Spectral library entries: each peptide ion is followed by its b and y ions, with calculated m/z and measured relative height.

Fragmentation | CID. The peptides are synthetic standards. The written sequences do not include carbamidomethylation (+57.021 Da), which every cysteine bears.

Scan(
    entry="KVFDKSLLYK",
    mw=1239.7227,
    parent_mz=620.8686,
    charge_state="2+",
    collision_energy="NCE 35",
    ions=[
    (228.171,53,"b2"),
    (310.176,200,"y2"),
    (312.192,4,"y5^2+"),
    (353.200,4,"b6^2+"),
    (375.239,36,"b3"),
    (376.239,19,"y6^2+"),
    (409.742,9,"b7^2+"),
    (423.260,67,"y3"),
    (433.753,19,"y7^2+"),
    (466.284,15,"b8^2+"),
    (490.266,439,"b4"),
    (507.287,179,"y8^2+"),
    (536.344,36,"y4"),
    (547.816,108,"b9^2+"),
    (556.821,999,"y9^2+"),
    (623.376,16,"y5"),
    (705.393,30,"b6"),
    (751.471,505,"y6"),
    (818.477,68,"b7"),
    (866.498,146,"y7"),
    (931.561,192,"b8"),
    (1013.567,607,"y8"),
    (1094.625,216,"b9"),
    (1112.635,260,"y9")
]
)

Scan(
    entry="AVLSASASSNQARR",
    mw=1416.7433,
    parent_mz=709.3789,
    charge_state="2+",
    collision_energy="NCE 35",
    ions=[
    (284.197,85,"b3"),
    (331.220,45,"y2"),
    (371.229,124,"b4"),
    (402.257,53,"y3"),
    (409.715,46,"y7^2+"),
    (442.266,90,"b5"),
    (445.234,95,"y8^2+"),
    (488.750,126,"y9^2+"),
    (524.268,199,"y10^2+"),
    (529.298,83,"b6"),
    (530.316,49,"y4"),
    (567.784,401,"y11^2+"),
    (600.335,71,"b7"),
    (622.323,34,"b13^2+"),
    (624.326,633,"y12^2+"),
    (644.359,130,"y5"),
    (673.860,136,"y13^2+"),
    (687.367,135,"b8"),
    (731.391,87,"y6"),
    (774.399,25,"b9"),
    (818.423,109,"y7"),
    (888.442,7,"b10"),
    (889.460,95,"y8"),
    (976.492,180,"y9"),
    (1016.501,63,"b11"),
    (1047.529,67,"y10"),
    (1087.538,68,"b12"),
    (1134.561,75,"y11"),
    (1243.639,999,"b13"),
    (1247.645,23,"y12")
]
)

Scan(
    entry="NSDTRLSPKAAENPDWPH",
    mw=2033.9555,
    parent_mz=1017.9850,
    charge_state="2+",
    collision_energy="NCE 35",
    ions=[
    (439.209,221,"y3"),
    (500.265,1,"b9^2+"),
    (554.236,22,"y4"),
    (571.302,3,"b11^2+"),
    (574.258,41,"b5"),
    (631.302,3,"y11^2+"),
    (635.823,24,"b12^2+"),
    (651.289,242,"y5"),
    (687.342,46,"b6"),
    (741.371,13,"b14^2+"),
    (765.331,202,"y6"),
    (774.374,284,"b7"),
    (798.884,85,"b15^2+"),
    (809.410,43,"y14^2+"),
    (859.934,999,"y15^2+"),
    (871.427,8,"b8"),
    (891.924,376,"b16^2+"),
    (894.374,58,"y7"),
    (917.448,111,"y16^2+"),
    (940.450,237,"b17^2+"),
    (960.964,57,"y17^2+"),
    (965.411,125,"y8"),
    (999.522,178,"b9"),
    (1036.448,91,"y9"),
    (1070.559,114,"b10"),
    (1141.596,90,"b11"),
    (1164.543,17,"y10"),
    (1261.596,184,"y11"),
    (1270.639,286,"b12"),
    (1348.628,47,"y12"),
    (1384.682,382,"b13"),
    (1461.712,21,"y13"),
    (1481.734,16,"b14"),
    (1596.761,844,"b15"),
    (1782.841,555,"b16")
]
)

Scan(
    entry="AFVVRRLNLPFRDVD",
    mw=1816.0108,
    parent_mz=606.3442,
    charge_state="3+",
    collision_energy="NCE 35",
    ions=[
    (219.113,150,"b2"),
    (233.113,18,"y2"),
    (287.179,22,"b5^2+"),
    (318.181,54,"b3"),
    (326.158,15,"y5^2+"),
    (348.140,9,"y3"),
    (365.230,139,"b6^2+"),
    (374.685,173,"y6^2+"),
    (417.250,18,"b4"),
    (421.772,29,"b7^2+"),
    (431.227,17,"y7^2+"),
    (478.793,354,"b8^2+"),
    (488.248,10,"y8^2+"),
    (504.241,84,"y4"),
    (535.335,714,"b9^2+"),
    (573.351,83,"b5"),
    (583.861,149,"b10^2+"),
    (622.841,173,"y10^2+"),
    (651.310,113,"y5"),
    (657.396,334,"b11^2+"),
    (700.891,23,"y11^2+"),
    (729.452,55,"b6"),
    (735.446,61,"b12^2+"),
    (748.362,999,"y6"),
    (750.426,87,"y12^2+"),
    (799.960,40,"y13^2+"),
    (842.494,41,"b14^2+"),
    (842.536,41,"b7"),
    (861.446,120,"y7"),
    (873.494,7,"y14^2+"),
    (956.579,14,"b8"),
    (975.489,70,"y8"),
    (1069.663,1,"b9"),
    (1088.573,52,"y9"),
    (1166.716,1,"b10"),
    (1244.675,1,"y10"),
    (1313.784,1,"b11")
]
)

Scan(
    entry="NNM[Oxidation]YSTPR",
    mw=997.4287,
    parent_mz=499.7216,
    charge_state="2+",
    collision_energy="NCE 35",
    ions=[
    (175.119,155,"y1"),
    (229.093,71,"b2"),
    (272.172,999,"y2"),
    (312.161,46,"y5^2+"),
    (373.219,539,"y3"),
    (376.129,171,"b3"),
    (385.679,340,"y6^2+"),
    (442.700,386,"y7^2+"),
    (460.251,763,"y4"),
    (539.192,110,"b4"),
    (623.315,916,"y5"),
    (626.224,88,"b5"),
    (727.272,136,"b6"),
    (770.350,310,"y6"),
    (824.324,81,"b7"),
    (884.393,7,"y7")
]
)

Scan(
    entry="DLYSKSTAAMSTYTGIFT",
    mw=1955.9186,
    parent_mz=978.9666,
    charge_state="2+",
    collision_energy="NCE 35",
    ions=[
    (380.218,7,"y3"),
    (392.182,17,"b3"),
    (437.239,25,"y4"),
    (469.235,2,"b9^2+"),
    (479.214,40,"b4"),
    (538.287,107,"y5"),
    (578.271,6,"b11^2+"),
    (607.309,54,"b5"),
    (694.341,61,"b6"),
    (701.350,134,"y6"),
    (710.327,27,"b13^2+"),
    (760.851,20,"b14^2+"),
    (783.379,61,"y15^2+"),
    (789.361,96,"b15^2+"),
    (795.388,119,"b7"),
    (802.398,113,"y7"),
    (845.903,374,"b16^2+"),
    (864.911,80,"y16^2+"),
    (866.425,507,"b8"),
    (889.430,621,"y8"),
    (919.438,342,"b17^2+"),
    (921.453,63,"y17^2+"),
    (937.463,399,"b9"),
    (1020.471,247,"y9"),
    (1068.503,999,"b10"),
    (1091.508,396,"y10"),
    (1155.535,176,"b11"),
    (1162.545,86,"y11"),
    (1256.583,143,"b12"),
    (1263.593,23,"y12"),
    (1350.625,47,"y13"),
    (1419.646,158,"b13"),
    (1478.720,18,"y14"),
    (1520.694,85,"b14"),
    (1565.752,30,"y15"),
    (1577.715,36,"b15"),
    (1690.799,185,"b16")
]
)

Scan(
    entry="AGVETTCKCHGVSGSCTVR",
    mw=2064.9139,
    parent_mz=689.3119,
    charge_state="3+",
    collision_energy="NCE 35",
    ions=[
    (228.134,39,"b3"),
    (268.136,24,"y4^2+"),
    (340.163,14,"y6^2+"),
    (357.177,100,"b4"),
    (375.235,51,"y3"),
    (424.203,28,"b8^2+"),
    (433.213,17,"y8^2+"),
    (458.225,38,"b5"),
    (461.724,22,"y9^2+"),
    (530.254,183,"y10^2+"),
    (535.266,75,"y4"),
    (559.272,202,"b6"),
    (572.747,171,"b10^2+"),
    (601.258,370,"b11^2+"),
    (610.269,230,"y11^2+"),
    (622.298,122,"y5"),
    (650.792,480,"b12^2+"),
    (674.316,503,"y12^2+"),
    (679.319,330,"y6"),
    (719.303,48,"b7"),
    (722.819,33,"b14^2+"),
    (754.332,275,"y13^2+"),
    (766.335,999,"b15^2+"),
    (766.351,999,"y7"),
    (804.856,478,"y14^2+"),
    (846.350,168,"b16^2+"),
    (847.398,131,"b8"),
    (855.379,947,"y15^2+"),
    (865.420,283,"y8"),
    (896.874,86,"b17^2+"),
    (922.441,713,"y9"),
    (946.408,83,"b18^2+"),
    (1007.428,57,"b9"),
    (1059.500,41,"y10"),
    (1144.487,36,"b10"),
    (1219.531,30,"y11")
]
)

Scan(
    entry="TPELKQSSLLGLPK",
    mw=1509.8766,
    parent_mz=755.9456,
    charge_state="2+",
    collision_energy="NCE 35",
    ions=[
    (244.166,345,"y2"),
    (328.150,203,"b3"),
    (357.250,61,"y3"),
    (364.239,3,"y7^2+"),
    (392.714,2,"b7^2+"),
    (414.271,201,"y4"),
    (436.230,10,"b8^2+"),
    (441.234,185,"b4"),
    (492.772,15,"b9^2+"),
    (527.355,146,"y5"),
    (535.832,68,"y10^2+"),
    (549.314,18,"b10^2+"),
    (569.329,253,"b5"),
    (577.824,46,"b11^2+"),
    (592.374,404,"y11^2+"),
    (634.366,53,"b12^2+"),
    (640.439,73,"y6"),
    (656.895,369,"y12^2+"),
    (697.388,171,"b6"),
    (705.422,397,"y13^2+"),
    (727.471,218,"y7"),
    (784.420,77,"b7"),
    (814.503,453,"y8"),
    (871.452,30,"b8"),
    (942.562,876,"y9"),
    (984.536,97,"b9"),
    (1070.657,576,"y10"),
    (1097.620,235,"b10"),
    (1154.642,136,"b11"),
    (1183.741,356,"y11"),
    (1267.726,999,"b12"),
    (1312.783,73,"y12"),
    (1364.778,31,"b13"),
    (1409.836,2,"y13")
]
)

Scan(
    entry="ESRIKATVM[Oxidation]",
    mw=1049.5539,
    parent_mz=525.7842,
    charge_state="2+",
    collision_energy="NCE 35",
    ions=[
    (166.053,601,"y1"),
    (217.082,15,"b2"),
    (265.122,225,"y2"),
    (283.154,7,"y5^2+"),
    (343.203,56,"b6^2+"),
    (366.169,85,"y3"),
    (373.183,65,"b3"),
    (393.727,147,"b7^2+"),
    (417.747,64,"y7^2+"),
    (437.206,57,"y4"),
    (443.261,623,"b8^2+"),
    (461.263,999,"y8^2+"),
    (486.267,63,"b4"),
    (565.301,68,"y5"),
    (614.362,192,"b5"),
    (678.385,36,"y6"),
    (685.399,240,"b6"),
    (786.447,252,"b7"),
    (834.487,9,"y7"),
    (885.515,820,"b8"),
    (921.519,5,"y8")
]
)

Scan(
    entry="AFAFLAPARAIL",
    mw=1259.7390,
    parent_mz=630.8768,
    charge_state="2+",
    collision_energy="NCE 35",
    ions=[
    (219.113,41,"b2"),
    (245.186,25,"y2"),
    (290.150,69,"b3"),
    (316.223,10,"y3"),
    (356.229,2,"y7^2+"),
    (412.771,5,"y8^2+"),
    (437.218,79,"b4"),
    (472.324,23,"y4"),
    (473.269,19,"b9^2+"),
    (486.305,23,"y9^2+"),
    (508.787,540,"b10^2+"),
    (543.361,22,"y5"),
    (550.302,378,"b5"),
    (565.329,999,"b11^2+"),
    (595.358,4,"y11^2+"),
    (621.340,620,"b6"),
    (640.414,876,"y6"),
    (711.451,558,"y7"),
    (718.392,11,"b7"),
    (789.429,16,"b8"),
    (824.535,214,"y8"),
    (945.531,33,"b9"),
    (971.604,66,"y9"),
    (1016.568,249,"b10"),
    (1042.641,41,"y10"),
    (1129.652,27,"b11")
]
)

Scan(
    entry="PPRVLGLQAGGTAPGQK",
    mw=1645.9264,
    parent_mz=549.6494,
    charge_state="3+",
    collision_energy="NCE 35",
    ions=[
    (166.600,1,"y3^2+"),
    (176.111,1,"b3^2+"),
    (195.113,2,"b2"),
    (215.126,3,"y4^2+"),
    (225.645,5,"b4^2+"),
    (250.645,3,"y5^2+"),
    (275.171,4,"y2"),
    (282.187,20,"b5^2+"),
    (301.169,9,"y6^2+"),
    (310.698,9,"b6^2+"),
    (329.680,10,"y7^2+"),
    (332.193,15,"y3"),
    (351.214,27,"b3"),
    (358.190,13,"y8^2+"),
    (367.240,98,"b7^2+"),
    (393.709,67,"y9^2+"),
    (429.246,278,"y4"),
    (431.269,999,"b8^2+"),
    (450.282,42,"b4"),
    (466.787,823,"b9^2+"),
    (495.298,157,"b10^2+"),
    (500.283,146,"y5"),
    (514.280,19,"y11^2+"),
    (523.809,61,"b11^2+"),
    (563.366,72,"b5"),
    (574.333,100,"b12^2+"),
    (599.333,6,"y13^2+"),
    (601.330,177,"y6"),
    (609.851,167,"b13^2+"),
    (620.388,69,"b6"),
    (648.867,4,"y14^2+"),
    (658.352,369,"y7"),
    (658.378,369,"b14^2+"),
    (686.888,20,"b15^2+"),
    (715.373,903,"y8"),
    (726.918,19,"y15^2+"),
    (733.472,306,"b7"),
    (750.918,52,"b16^2+"),
    (775.444,171,"y16^2+"),
    (786.410,563,"y9"),
    (861.531,167,"b8"),
    (914.469,29,"y10"),
    (932.568,32,"b9"),
    (989.589,10,"b10"),
    (1046.611,3,"b11"),
    (1084.575,8,"y12"),
    (1147.658,1,"b12"),
    (1218.695,3,"b13"),
    (1372.770,1,"b15")
]
)

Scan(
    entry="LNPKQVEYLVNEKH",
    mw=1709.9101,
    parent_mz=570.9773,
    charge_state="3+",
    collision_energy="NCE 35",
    ions=[
    (207.111,1,"y3^2+"),
    (227.145,3,"b4^2+"),
    (228.134,75,"b2"),
    (264.132,4,"y4^2+"),
    (284.172,20,"y2"),
    (313.666,24,"y5^2+"),
    (325.187,3,"b3"),
    (370.208,15,"y6^2+"),
    (405.229,8,"b7^2+"),
    (413.214,10,"y3"),
    (451.740,50,"y7^2+"),
    (453.282,12,"b4"),
    (486.761,50,"b8^2+"),
    (516.261,5,"y8^2+"),
    (527.257,93,"y4"),
    (543.303,60,"b9^2+"),
    (581.341,6,"b5"),
    (592.837,6,"b10^2+"),
    (626.326,106,"y5"),
    (629.825,23,"y10^2+"),
    (649.859,7,"b11^2+"),
    (680.409,11,"b6"),
    (693.872,19,"y11^2+"),
    (714.380,50,"b12^2+"),
    (739.410,35,"y6"),
    (742.399,999,"y12^2+"),
    (778.428,38,"b13^2+"),
    (799.420,25,"y13^2+"),
    (809.452,40,"b7"),
    (902.473,29,"y7"),
    (972.515,43,"b8"),
    (1031.516,9,"y8"),
    (1085.599,16,"b9"),
    (1130.584,4,"y9"),
    (1184.667,9,"b10"),
    (1258.643,2,"y10"),
    (1298.710,1,"b11"),
    (1427.753,5,"b12")
]
)

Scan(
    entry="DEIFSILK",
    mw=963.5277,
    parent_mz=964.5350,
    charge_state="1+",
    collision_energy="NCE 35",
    ions=[
    (358.161,667,"b3"),
    (373.281,206,"y3"),
    (460.313,490,"y4"),
    (505.229,319,"b4"),
    (592.261,443,"b5"),
    (607.381,668,"y5"),
    (705.345,386,"b6"),
    (720.465,922,"y6"),
    (818.429,224,"b7"),
    (849.508,999,"y7")
]
)

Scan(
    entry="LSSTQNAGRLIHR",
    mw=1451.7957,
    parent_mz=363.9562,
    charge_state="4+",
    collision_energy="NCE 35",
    ions=[
    (142.425,1,"y3^3+"),
    (156.593,8,"y2^2+"),
    (175.119,28,"y1"),
    (180.120,1,"y4^3+"),
    (201.123,190,"b2"),
    (213.135,7,"y3^2+"),
    (232.154,8,"y5^3+"),
    (251.161,11,"y6^3+"),
    (269.677,4,"y4^2+"),
    (274.840,34,"y7^3+"),
    (288.155,14,"b3"),
    (312.178,30,"y2"),
    (312.854,154,"y8^3+"),
    (347.727,9,"y5^2+"),
    (355.541,999,"y9^3+"),
    (376.238,736,"y6^2+"),
    (389.203,122,"b4"),
    (389.223,122,"y10^3+"),
    (411.756,253,"y7^2+"),
    (425.262,14,"y3"),
    (458.236,20,"b9^2+"),
    (468.778,843,"y8^2+"),
    (514.778,7,"b10^2+"),
    (517.262,58,"b5"),
    (532.807,133,"y9^2+"),
    (538.346,9,"y4"),
    (571.320,3,"b11^2+"),
    (583.331,52,"y10^2+"),
    (626.847,5,"y11^2+"),
    (631.305,81,"b6"),
    (694.447,1,"y5"),
    (915.464,1,"b9")
]
)